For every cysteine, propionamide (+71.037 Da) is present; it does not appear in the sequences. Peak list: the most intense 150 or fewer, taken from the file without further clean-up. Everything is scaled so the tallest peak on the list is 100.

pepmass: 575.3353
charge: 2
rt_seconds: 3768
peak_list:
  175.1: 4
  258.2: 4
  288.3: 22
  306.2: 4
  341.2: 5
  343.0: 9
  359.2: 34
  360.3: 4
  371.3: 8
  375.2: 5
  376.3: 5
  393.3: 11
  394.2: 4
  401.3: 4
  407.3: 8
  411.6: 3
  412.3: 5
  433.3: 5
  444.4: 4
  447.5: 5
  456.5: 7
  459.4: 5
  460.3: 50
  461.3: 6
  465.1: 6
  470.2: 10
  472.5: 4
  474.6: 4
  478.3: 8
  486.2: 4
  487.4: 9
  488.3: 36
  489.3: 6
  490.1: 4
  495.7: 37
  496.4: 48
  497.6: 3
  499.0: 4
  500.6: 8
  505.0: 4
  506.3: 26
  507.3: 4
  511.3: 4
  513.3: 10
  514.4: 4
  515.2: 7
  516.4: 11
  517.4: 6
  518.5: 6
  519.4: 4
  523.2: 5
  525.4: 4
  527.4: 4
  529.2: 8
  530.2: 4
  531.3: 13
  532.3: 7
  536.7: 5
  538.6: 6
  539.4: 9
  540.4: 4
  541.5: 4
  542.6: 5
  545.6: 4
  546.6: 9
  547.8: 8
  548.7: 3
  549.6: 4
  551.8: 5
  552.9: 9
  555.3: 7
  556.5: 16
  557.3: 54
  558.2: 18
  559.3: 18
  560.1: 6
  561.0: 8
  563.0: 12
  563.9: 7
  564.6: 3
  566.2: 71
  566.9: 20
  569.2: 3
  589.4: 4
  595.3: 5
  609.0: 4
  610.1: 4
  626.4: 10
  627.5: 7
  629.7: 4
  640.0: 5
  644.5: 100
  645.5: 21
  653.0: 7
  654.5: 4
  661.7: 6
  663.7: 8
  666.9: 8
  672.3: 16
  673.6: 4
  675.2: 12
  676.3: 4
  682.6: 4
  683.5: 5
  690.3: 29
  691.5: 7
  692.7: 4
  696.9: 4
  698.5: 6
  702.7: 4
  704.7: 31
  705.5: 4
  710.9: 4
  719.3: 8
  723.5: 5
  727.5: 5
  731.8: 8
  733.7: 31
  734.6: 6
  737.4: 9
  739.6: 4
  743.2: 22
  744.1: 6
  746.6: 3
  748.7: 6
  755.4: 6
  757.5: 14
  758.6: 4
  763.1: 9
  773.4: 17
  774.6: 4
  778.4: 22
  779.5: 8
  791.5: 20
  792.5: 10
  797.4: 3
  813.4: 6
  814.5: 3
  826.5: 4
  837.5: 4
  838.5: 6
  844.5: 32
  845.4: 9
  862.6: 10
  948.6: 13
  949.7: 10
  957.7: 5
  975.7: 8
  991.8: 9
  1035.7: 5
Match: SAFSIALTALR 99%
PTMs: none; Chemical formula: C52H88N14O15; Monoisotopic mass: 1148.6554 Da; Intensity explained: 41%; Cleavages seen: 8 of 10; Stretches of unproven order: S1-A2, A6-L7
Ions assigned: {"175.1": "y1", "288.3": "y2", "306.2": "b3", "341.2": "y3-H2O", "359.2": "y3", "360.3": "y3 isotope", "375.2": "b4-H2O", "393.3": "b4", "394.2": "b4 isotope", "460.3": "y4", "461.3": "y4 isotope", "488.3": "b5-H2O", "489.3": "b5-H2O isotope", "496.4": "y9++", "506.3": "b5", "507.3": "b5 isotope", "555.3": "y5-H2O", "566.2": "precursor-H2O++", "626.4": "y6-H2O", "644.5": "y6", "645.5": "y6 isotope", "672.3": "b7-H2O", "690.3": "b7", "757.5": "y7", "758.6": "y7 isotope", "773.4": "b8-H2O", "774.6": "b8-H2O isotope", "791.5": "b8", "792.5": "b8 isotope", "826.5": "y8-H2O", "844.5": "y8", "845.4": "y8 isotope"}

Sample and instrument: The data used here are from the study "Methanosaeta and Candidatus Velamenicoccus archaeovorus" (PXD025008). For digestion, trypsin was used. MS2 spectra: CID, acquired on LTQ Orbitrap Velos. Fragments were measured at unit resolution, so match them within 0.5 m/z.